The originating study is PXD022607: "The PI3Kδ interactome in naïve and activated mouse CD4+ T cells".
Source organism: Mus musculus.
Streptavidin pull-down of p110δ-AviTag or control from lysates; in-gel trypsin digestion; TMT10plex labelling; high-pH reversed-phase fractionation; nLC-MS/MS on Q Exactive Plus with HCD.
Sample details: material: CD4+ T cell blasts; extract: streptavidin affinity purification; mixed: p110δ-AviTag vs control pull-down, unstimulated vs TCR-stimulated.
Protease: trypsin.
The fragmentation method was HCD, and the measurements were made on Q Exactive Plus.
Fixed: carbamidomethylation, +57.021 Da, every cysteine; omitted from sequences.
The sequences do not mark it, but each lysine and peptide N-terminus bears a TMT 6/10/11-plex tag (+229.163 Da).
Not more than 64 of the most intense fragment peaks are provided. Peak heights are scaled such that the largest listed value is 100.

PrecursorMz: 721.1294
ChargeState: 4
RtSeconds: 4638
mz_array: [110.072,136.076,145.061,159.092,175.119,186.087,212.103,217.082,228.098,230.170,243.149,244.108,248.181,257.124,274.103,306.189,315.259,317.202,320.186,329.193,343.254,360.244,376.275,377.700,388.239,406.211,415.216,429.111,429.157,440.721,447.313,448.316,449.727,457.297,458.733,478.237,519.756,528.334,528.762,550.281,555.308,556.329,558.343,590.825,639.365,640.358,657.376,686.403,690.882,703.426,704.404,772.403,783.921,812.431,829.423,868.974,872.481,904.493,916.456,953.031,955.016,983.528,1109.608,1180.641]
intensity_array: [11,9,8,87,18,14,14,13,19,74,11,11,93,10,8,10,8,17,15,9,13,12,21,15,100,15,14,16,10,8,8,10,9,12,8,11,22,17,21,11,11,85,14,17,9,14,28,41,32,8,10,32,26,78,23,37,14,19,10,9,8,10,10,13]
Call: SAPATDGSGTALGWTVAWKNNYR
Match confidence: 0.99
Alternatives: none
Calculated monoisotopic mass: 2880.4924 Da | Share of listed intensity explained: 62% | Bond coverage: 17 of 22 | Protein: Streptavidin (P22629) | Residues: 86-108 | Measured neutral mass: 2880.488 Da | Peptide ends: one end was not made by the enzyme
Ions assigned: {"b2": 388.239, "immonium W": 159.092, "b4": 556.329, "y11++": 812.431, "whole tag": 230.170, "y12++": 868.974, "y9++": 690.882, "b6": 772.403, "b5": 657.376, "y10++": 783.921, "b7": 829.423, "y13++": 904.493, "y1": 175.119, "b1": 317.202, "a4": 528.334, "y7++": 590.825, "y8++": 640.358, "y7": 1180.641, "int TD": 217.082, "a3": 457.297, "a2": 360.244, "int GW": 244.108, "y6++": 555.308, "y15++": 983.528, "y6": 1109.608, "b8": 916.456, "immonium Y": 136.076, "b5-H2O": 639.365, "int GS": 145.061, "int TDG": 274.103, "y14++": 955.016}